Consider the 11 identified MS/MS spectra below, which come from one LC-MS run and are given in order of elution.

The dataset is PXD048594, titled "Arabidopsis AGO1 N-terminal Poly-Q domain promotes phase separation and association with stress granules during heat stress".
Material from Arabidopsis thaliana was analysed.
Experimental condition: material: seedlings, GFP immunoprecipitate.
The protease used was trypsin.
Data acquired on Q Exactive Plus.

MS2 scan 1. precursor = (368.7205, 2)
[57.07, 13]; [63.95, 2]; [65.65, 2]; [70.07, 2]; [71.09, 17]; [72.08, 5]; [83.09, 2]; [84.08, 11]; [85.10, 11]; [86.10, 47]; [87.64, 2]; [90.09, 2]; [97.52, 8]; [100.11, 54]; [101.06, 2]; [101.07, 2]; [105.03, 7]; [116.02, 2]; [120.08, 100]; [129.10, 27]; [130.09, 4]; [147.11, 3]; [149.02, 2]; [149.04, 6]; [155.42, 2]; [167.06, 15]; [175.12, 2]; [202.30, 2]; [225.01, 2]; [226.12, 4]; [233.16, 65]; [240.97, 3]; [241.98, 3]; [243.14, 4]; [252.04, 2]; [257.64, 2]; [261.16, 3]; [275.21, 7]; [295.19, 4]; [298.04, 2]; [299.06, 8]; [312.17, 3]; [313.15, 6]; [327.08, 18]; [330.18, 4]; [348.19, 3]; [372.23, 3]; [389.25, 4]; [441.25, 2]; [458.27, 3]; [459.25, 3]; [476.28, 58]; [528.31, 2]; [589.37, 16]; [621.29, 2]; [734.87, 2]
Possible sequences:
1) FLSKGGK | good
Calculated mass: 735.4279 Da; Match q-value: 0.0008
Peak identities: imm(F) (120.08), a2 (233.16), b4 (476.28), imm(L/I) (86.10), y1-H2O (129.10), y6 (589.37), imm(K-NH3) (84.08), b2-H2O (243.14), y6++ (295.19), y1-NH3 (130.09), b3-H2O (330.18), y4 (389.25), b4-H2O (458.27), b4-NH3 (459.25), b3 (348.19), y1 (147.11), y4-NH3 (372.23), b2 (261.16)

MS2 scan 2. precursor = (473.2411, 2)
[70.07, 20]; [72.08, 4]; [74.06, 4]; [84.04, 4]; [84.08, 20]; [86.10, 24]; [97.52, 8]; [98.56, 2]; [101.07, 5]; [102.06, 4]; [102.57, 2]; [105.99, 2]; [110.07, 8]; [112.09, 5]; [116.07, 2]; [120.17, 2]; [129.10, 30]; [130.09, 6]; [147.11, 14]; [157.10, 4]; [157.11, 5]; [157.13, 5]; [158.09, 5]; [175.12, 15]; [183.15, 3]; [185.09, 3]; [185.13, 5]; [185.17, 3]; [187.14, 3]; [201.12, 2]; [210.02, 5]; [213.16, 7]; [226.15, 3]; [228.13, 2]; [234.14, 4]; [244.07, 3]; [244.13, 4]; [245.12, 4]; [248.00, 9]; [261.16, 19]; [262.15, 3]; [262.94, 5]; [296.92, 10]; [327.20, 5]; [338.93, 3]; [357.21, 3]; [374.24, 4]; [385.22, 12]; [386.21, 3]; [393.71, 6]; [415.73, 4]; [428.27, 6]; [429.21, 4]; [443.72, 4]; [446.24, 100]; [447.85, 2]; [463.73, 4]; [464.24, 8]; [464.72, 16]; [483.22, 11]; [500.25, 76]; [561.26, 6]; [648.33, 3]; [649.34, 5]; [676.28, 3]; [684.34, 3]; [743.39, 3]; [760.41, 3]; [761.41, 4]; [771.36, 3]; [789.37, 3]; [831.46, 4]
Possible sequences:
1) RLDDPSSR | firm
Calculated mass: 944.4676 Da; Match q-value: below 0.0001
Peak identities: y4 (446.24), b4 (500.25), imm(L/I) (86.10), imm(P) (70.07), parent-NH3++ (464.72), y1 (175.12), b3 (385.22), b4-NH3 (483.22), parent-H2O++ (464.24), y5 (561.26), y1-NH3 (158.09), y1-H2O (157.11), imm(R-NH3) (112.09), int PS-CO (157.10), y2-NH3 (245.12), y4-NH3 (429.21), b7 (771.36), y7 (789.37), int PS (185.09), y2 (262.15), y6 (676.28)

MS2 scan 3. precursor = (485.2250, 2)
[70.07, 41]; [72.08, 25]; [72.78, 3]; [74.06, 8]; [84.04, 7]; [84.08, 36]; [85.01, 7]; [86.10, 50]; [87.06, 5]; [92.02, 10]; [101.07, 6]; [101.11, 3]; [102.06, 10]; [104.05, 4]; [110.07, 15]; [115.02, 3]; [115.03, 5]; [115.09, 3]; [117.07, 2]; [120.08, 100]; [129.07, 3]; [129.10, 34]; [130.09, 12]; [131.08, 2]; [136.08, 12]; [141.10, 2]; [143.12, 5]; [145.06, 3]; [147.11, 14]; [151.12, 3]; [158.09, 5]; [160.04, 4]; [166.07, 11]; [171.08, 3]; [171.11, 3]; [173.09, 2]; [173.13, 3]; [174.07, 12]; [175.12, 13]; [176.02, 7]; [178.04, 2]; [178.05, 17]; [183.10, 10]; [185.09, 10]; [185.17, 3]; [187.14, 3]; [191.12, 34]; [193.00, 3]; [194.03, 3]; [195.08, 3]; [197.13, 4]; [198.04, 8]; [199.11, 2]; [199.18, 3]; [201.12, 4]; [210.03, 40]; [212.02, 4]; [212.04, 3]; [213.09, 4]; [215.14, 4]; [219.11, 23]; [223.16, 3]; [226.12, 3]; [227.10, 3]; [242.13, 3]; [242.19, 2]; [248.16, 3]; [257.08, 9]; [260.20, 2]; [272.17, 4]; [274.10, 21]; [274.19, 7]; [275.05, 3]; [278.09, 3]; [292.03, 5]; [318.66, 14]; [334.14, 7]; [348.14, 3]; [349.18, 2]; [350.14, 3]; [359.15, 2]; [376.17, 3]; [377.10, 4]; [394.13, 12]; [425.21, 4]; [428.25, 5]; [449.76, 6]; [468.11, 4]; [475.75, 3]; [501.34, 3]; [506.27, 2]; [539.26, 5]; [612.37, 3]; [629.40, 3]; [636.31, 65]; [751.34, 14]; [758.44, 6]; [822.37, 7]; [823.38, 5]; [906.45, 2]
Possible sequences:
1) FADPNSYR | firm
Calculated mass: 968.4352 Da; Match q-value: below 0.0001
Peak identities: imm(F) (120.08), y5 (636.31), imm(P) (70.07), a2 (191.12), b2 (219.11), y6 (751.34), y5++ (318.66), y1 (175.12), imm(Y) (136.08), b3 (334.14), y7 (822.37), imm(N) (87.06), y1-NH3 (158.09), y4 (539.26), y3 (425.21), y6++ (376.17)

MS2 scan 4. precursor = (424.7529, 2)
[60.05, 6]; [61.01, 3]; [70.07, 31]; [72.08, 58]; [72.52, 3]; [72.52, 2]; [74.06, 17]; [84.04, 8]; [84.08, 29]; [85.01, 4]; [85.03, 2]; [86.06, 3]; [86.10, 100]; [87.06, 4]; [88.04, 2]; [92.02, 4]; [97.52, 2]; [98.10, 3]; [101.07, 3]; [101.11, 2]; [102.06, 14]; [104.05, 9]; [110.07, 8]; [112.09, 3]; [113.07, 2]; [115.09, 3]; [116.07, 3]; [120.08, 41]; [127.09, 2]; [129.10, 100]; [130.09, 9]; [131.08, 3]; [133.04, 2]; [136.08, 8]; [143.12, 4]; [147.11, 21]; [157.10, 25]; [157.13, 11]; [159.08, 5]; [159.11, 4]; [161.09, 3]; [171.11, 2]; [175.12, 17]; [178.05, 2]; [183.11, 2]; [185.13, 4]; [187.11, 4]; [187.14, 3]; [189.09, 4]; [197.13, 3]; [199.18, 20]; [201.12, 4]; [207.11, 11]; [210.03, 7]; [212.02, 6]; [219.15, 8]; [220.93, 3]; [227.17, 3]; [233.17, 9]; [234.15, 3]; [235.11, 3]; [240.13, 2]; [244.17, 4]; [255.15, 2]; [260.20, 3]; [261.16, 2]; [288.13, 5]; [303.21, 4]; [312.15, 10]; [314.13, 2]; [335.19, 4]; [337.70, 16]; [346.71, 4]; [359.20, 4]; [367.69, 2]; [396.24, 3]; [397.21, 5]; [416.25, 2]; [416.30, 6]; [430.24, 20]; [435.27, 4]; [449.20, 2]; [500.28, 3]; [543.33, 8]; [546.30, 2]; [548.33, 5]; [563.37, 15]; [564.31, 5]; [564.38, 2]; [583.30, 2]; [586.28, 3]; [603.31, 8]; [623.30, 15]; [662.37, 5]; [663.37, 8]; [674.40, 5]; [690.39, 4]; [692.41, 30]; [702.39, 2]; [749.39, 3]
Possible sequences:
1) GVEFIRK | firm
Calculated mass: 847.4916 Da; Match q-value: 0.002
Peak identities: a2 (129.10), imm(L/I) (86.10), imm(V) (72.08), imm(F) (120.08), y5 (692.41), imm(K-NH3) (84.08), b2 (157.10), y1 (147.11), y5-H2O++ (337.70), y4 (563.37), imm(E) (102.06), int FI-CO (233.17), y1-NH3 (130.09), imm(E-H2O) (84.04), y3 (416.30), y5-H2O (674.40), y2 (303.21), y5++ (346.71), imm(R-NH3) (112.09), y6++ (396.24), b6 (702.39), b5 (546.30), imm(K) (101.11), int FI (261.16)

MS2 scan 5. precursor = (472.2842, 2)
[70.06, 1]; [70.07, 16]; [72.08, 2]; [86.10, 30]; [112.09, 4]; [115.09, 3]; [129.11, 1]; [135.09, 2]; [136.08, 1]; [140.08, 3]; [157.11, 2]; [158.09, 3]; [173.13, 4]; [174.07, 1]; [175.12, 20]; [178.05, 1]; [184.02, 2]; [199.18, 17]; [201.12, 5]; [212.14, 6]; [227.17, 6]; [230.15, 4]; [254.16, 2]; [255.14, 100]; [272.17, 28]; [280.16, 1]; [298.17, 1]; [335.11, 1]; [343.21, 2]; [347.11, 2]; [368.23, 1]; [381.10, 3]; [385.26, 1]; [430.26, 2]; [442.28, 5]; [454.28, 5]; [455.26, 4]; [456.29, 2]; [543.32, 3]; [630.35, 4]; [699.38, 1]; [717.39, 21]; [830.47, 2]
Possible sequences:
1) LLSSSIAPR | firm
Calculated mass: 942.5498 Da; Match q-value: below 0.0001; Source protein: 23.6 kDa heat shock protein, mitochondrial (HSP23.6, Q96331); Protein positions: 10-18
Peak identities: y2-NH3 (255.14), imm(L/I) (86.10), y2 (272.17), y7 (717.39), y1 (175.12), a2 (199.18), imm(P) (70.07), b2 (227.17), int LS (201.12), int LS-CO (173.13), imm(R-NH3) (112.09), y6 (630.35), y1-NH3 (158.09), y5 (543.32), y8 (830.47), y2-H2O (254.16), y1-H2O (157.11), y3 (343.21), y4 (456.29), imm(R) (129.11), y7-H2O (699.38)

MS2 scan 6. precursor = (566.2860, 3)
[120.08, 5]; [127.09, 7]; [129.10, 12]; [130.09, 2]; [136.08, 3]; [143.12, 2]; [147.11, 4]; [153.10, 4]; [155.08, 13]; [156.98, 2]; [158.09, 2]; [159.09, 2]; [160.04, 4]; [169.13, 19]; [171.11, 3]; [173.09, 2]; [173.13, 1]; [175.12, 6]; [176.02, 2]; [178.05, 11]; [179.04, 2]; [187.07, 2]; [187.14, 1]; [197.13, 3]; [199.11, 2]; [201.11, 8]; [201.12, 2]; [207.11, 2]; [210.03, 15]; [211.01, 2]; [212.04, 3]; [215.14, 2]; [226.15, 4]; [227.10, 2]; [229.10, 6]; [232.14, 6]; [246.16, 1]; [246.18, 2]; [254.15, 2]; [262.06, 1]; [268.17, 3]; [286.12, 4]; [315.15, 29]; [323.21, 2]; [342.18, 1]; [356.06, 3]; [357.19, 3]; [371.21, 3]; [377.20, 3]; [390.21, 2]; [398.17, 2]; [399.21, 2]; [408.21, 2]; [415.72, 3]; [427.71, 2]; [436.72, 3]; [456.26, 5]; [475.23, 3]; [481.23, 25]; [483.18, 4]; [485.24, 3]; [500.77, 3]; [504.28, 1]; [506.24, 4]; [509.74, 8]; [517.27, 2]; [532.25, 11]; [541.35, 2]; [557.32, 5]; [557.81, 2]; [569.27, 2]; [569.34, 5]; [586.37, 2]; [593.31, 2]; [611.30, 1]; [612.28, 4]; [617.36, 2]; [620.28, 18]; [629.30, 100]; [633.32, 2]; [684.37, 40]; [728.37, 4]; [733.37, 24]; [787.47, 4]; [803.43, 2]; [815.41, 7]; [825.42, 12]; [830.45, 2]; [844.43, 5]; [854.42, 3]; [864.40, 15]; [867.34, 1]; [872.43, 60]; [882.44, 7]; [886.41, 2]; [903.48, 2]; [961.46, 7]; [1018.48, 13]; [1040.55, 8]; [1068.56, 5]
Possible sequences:
1) RAEVIDMGPVPGNEGR | firm
Calculated mass: 1695.8363 Da; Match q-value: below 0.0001
Peak identities: y6 (629.30), b8 (872.43), b6 (684.37), y6++ (315.15), b14++ (733.37), int PV-CO (169.13), int GP (155.08), y8 (825.42), y5 (532.25), a10 (1040.55), b7 (815.41), int GP-CO (127.09), y9 (882.44), y1 (175.12), y2 (232.14), b10 (1068.56), b5 (569.34), a8 (844.43), b4 (456.26), y6-NH3 (612.28), y7 (728.37), int MGP (286.12), b8++ (436.72), int PV (197.13), y4 (475.23), b8-H2O (854.42), b3 (357.19), b9++ (485.24), int PGNE (398.17), a5 (541.35), b7++ (408.21), int GPV (254.15), y1-NH3 (158.09), b8-H2O++ (427.71), int EG (187.07)
Looks chimeric with: IGPMLNEMAR/2 at m/z 566.29, with b2 (171.11), y2 (246.16), b3 (268.17), y3 (377.20), b4 (399.21), y4 (506.24), y5 (620.28), y7 (864.40), b8 (886.41), y8 (961.46), y9 (1018.48)

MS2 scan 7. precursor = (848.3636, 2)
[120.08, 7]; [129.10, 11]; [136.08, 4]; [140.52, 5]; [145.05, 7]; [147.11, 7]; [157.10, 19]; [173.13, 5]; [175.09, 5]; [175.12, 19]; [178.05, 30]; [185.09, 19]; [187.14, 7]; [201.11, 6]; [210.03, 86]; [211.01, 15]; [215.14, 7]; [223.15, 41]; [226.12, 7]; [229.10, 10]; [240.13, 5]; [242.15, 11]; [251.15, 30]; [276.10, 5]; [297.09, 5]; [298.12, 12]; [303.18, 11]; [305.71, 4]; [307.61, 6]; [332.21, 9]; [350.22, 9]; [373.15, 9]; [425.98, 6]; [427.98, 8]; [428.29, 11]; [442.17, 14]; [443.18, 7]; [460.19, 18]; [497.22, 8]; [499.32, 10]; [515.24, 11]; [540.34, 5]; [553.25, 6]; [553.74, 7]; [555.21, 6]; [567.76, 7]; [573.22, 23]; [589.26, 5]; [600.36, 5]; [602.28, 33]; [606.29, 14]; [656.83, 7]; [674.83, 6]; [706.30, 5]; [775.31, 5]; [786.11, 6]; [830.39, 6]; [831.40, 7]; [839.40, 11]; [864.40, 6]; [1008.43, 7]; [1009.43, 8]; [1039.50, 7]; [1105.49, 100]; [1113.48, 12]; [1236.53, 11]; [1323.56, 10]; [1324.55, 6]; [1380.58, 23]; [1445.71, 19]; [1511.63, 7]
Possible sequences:
1) SPMGSMPGSFDSPNER | good
Calculated mass: 1694.7029 Da; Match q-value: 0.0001
Peak identities: y10 (1105.49), y5 (602.28), b6-H2O (573.22), y13 (1380.58), b2 (185.09), y1 (175.12), a2 (157.10), b5 (460.19), b5-H2O (442.17), b3-H2O (298.12), y11 (1236.53), y12 (1323.56), b4 (373.15), y9 isotope (1009.43), imm(F) (120.08), y9 (1008.43), y14 (1511.63), y10++ (553.25), int MGS (276.10)

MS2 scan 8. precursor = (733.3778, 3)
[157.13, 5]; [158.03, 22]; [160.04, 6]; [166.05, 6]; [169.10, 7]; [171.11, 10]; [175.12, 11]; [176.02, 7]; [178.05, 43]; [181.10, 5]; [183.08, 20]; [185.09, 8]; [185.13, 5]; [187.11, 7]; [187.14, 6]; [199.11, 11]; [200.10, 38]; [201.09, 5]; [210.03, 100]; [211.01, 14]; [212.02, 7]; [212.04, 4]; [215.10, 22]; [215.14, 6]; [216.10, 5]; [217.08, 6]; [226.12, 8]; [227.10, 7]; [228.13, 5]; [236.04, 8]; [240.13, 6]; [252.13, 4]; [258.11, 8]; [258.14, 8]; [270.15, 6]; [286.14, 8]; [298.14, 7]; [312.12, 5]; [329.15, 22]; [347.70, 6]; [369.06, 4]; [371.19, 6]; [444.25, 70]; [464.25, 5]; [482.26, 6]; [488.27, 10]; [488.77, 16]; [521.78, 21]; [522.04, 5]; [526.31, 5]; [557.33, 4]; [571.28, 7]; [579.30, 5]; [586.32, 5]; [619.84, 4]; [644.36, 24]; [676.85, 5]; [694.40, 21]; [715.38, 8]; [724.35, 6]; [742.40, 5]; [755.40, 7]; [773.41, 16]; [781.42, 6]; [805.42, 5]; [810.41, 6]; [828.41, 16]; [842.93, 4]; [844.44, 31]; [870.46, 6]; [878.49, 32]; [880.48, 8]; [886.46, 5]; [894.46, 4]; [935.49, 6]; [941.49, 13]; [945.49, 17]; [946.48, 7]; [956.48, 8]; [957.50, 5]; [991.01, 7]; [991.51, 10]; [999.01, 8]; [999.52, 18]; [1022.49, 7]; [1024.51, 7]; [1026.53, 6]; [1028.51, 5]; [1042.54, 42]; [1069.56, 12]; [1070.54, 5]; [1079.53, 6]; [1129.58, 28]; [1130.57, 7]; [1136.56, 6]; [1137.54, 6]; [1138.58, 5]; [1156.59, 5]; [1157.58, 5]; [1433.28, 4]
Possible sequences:
1) AQELEKELQSPTAESLPAEK | firm
Calculated mass: 2197.1114 Da; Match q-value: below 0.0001
Peak identities: y4 (444.25), y10 (1042.54), b2 (200.10), y8 (844.44), y11 (1129.58), y6 (644.36), b3 (329.15), y10++ (521.78), b2-NH3 (183.08), y9 (945.49), b7 (828.41), y7 (773.41), b8 (941.49), b9 (1069.56), int PT (199.11), y18-NH3++ (991.51), int PT-CO (171.11), y2-H2O (258.14), int SP (185.09), int QE (258.11), int PA (169.10), y18-H2O++ (991.01), y7-H2O (755.40), int PAE (298.14), b5 (571.28), b7-H2O (810.41), y17++ (935.49), int QEL (371.19), int ES (217.08), int PTA (270.15), int QS (216.10), b10-H2O (1138.58), y15-H2O++ (805.42), y9-H2O++ (464.25), int AE (201.09), y13-H2O++ (676.85), b10 (1156.59), b3-NH3 (312.12), int PT-H2O (181.10), y5 (557.33), int PTA-H2O (252.13)
Looks chimeric with: VDASGPEDC(+57.02)PEEGRLPDAGPPSPATHLR/4 at m/z 732.60, with y1 (175.12), b2 (215.10), b3 (286.14), y4 (526.31), y6 (694.40), y8 (878.49)

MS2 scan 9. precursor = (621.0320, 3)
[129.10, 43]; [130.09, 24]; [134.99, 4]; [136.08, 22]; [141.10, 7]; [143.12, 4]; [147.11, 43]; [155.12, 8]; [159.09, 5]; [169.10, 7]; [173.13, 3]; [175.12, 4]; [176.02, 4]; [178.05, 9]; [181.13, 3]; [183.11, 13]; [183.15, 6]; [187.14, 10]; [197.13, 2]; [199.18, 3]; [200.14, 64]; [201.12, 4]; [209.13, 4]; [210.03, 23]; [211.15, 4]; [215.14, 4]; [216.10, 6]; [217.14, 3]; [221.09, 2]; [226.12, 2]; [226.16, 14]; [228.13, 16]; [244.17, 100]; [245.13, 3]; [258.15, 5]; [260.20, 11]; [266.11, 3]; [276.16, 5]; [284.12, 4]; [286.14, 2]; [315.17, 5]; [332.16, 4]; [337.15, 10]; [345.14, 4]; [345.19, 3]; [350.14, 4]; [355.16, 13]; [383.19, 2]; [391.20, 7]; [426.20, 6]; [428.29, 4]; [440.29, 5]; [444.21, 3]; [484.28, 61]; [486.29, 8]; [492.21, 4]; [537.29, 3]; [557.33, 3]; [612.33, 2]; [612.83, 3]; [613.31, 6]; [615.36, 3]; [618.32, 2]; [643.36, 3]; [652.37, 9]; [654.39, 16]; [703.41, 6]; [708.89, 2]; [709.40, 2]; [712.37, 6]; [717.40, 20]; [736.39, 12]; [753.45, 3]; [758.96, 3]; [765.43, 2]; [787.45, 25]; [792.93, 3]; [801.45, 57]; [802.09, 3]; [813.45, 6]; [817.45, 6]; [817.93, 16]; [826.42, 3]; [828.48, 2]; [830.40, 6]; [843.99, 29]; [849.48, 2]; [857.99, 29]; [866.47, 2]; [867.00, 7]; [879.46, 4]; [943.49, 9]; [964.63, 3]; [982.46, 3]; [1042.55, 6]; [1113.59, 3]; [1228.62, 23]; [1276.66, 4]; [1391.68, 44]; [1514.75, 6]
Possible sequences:
1) STRGPNVNAAVRPLPALK | firm
Calculated mass: 1860.0694 Da; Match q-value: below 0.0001
Peak identities: b16++ (801.45), y1 (147.11), y1-H2O (129.10), b17++ (857.99), y1-NH3 (130.09), b14++ (717.40), y2 (260.20), b7 (712.37), y4 (428.29), b12++ isotope (612.83), b8 (826.42), b3 (345.19), y9 (964.63), parent-NH3+++ (615.36), y15++ (758.96), b16-NH3++ (792.93), b14-NH3++ isotope (709.40), b14-NH3++ (708.89), b12++ (612.33), b17-NH3++ (849.48), y16-NH3++ (828.48)

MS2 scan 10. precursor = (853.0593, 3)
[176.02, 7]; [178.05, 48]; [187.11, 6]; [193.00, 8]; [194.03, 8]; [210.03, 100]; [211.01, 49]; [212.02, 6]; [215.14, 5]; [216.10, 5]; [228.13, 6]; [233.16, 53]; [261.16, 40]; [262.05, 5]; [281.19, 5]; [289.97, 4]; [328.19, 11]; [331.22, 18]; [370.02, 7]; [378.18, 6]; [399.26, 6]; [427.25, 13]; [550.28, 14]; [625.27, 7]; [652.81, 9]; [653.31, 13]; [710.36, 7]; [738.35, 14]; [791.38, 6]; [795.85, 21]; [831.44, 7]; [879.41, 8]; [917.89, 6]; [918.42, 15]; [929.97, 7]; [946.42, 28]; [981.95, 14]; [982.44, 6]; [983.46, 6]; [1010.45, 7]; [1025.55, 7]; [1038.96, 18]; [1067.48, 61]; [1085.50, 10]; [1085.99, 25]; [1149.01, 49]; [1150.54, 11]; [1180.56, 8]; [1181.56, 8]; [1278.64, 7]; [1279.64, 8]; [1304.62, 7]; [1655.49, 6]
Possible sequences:
1) LFYGGGAGMIGNDNFGSGNPNADRR | good
Calculated mass: 2556.1564 Da; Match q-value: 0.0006; Source protein: Regulator of nonsense transcripts 1 homolog (UPF1, Q9FJR0); Protein positions: 945-969
Peak identities: y22++ (1067.48), a2 (233.16), y23++ (1149.01), b2 (261.16), y18++ (946.42), y15++ (795.85), y21++ (1038.96), y2 (331.22), y19++ (981.95), y12++ isotope (653.31), y12++ (652.81), y6-H2O (710.36), y20++ (1010.45)

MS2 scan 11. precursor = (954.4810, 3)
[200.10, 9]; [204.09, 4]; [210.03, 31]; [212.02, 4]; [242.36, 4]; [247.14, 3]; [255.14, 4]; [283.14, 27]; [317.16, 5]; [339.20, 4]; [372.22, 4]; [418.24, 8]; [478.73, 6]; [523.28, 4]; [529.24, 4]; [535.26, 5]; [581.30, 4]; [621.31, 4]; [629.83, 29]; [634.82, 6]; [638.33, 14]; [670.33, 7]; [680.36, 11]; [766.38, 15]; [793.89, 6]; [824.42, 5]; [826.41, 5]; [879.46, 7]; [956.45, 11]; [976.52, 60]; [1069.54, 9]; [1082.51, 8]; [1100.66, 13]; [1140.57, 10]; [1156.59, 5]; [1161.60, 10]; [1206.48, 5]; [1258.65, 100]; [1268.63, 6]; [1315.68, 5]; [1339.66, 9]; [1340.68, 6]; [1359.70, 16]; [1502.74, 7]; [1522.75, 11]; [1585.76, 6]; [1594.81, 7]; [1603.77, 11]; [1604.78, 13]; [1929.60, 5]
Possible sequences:
1) MGKPDPSTAALAQAYTPGQPIQGYGVSR | firm
Calculated mass: 2860.4178 Da; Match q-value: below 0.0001
Peak identities: y12 (1258.65), y9 (976.52), y12++ (629.83), int PGQ (283.14), y13 (1359.70), y7 (766.38), y6 (638.33), b16 isotope (1604.78), b16 (1603.77), b10 (956.45), y14 (1522.75), y13++ (680.36), y11 (1161.60), b12 (1140.57), b14 (1339.66), b11 (1069.54), int AQ (200.10), y4 (418.24), b14++ (670.33), y8 (879.46), b15 (1502.74), b16-NH3++ (793.89), b10++ (478.73), b13 (1268.63), b13++ (634.82), b16-H2O (1585.76), b3 (317.16), y6-NH3 (621.31), y5 (581.30), b5 (529.24), int QPI (339.20)